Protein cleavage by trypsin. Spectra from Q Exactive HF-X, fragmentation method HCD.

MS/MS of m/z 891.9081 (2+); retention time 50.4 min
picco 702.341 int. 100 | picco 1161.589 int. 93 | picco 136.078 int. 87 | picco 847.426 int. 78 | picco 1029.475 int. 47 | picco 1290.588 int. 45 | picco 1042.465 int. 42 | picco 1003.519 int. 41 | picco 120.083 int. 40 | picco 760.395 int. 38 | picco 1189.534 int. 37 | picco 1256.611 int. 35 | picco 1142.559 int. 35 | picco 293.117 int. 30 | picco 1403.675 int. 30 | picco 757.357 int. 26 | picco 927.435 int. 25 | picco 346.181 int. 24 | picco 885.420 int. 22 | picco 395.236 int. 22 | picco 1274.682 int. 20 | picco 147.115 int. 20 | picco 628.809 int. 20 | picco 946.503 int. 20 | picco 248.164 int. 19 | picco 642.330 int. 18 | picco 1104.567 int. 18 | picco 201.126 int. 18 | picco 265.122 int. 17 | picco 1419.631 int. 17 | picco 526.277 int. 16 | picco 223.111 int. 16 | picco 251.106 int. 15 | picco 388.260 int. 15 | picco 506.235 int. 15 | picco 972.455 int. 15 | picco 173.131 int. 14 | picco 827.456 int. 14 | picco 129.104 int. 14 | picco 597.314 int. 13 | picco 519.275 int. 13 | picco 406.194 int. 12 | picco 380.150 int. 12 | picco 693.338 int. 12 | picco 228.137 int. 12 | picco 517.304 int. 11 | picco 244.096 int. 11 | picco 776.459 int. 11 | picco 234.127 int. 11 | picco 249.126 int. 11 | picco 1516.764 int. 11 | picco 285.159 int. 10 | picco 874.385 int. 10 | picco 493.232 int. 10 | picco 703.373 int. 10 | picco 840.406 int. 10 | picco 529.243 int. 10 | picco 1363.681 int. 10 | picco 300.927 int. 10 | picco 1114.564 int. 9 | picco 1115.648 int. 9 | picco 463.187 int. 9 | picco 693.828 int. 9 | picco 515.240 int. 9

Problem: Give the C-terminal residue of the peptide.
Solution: Lysine (K)

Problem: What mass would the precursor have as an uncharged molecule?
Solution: The calculation (m/z − 1.00728) × 2 returns 1781.802 Da.

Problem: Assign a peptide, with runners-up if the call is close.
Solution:
#1 ISYETFDSNEAMFTK, 0.99

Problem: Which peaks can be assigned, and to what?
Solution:
120.083  immonium F
129.104  y1-H2O
136.078  immonium Y
147.115  y1
173.131  a2
201.126  b2
248.164  y2
346.181  b3-H2O
380.150  internal-SYE
395.236  y3
493.232  b4
526.277  y4
597.314  y5
840.406  y7
927.435  y8
1042.465  y9
1189.534  y10
1290.588  y11
1419.631  y12

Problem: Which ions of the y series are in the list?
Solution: y1, y2, y3, y4, y5, y7, y8, y9, y10, y11 and y12.

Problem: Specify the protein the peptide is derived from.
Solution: ABC transporter substrate-binding protein (MX635_01085, A0AAW8R7Z3, Carnobacterium divergens), residues 62 to 76; it is shared, with other genes numbering 1.

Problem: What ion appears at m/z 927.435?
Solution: Assignment for m/z 927.435: y8, i.e. the last 8 residues (SNEAMFTK), charge 1+.

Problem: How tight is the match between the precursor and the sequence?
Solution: The mass error is +11.1 ppm, as the calculated m/z is 891.8982.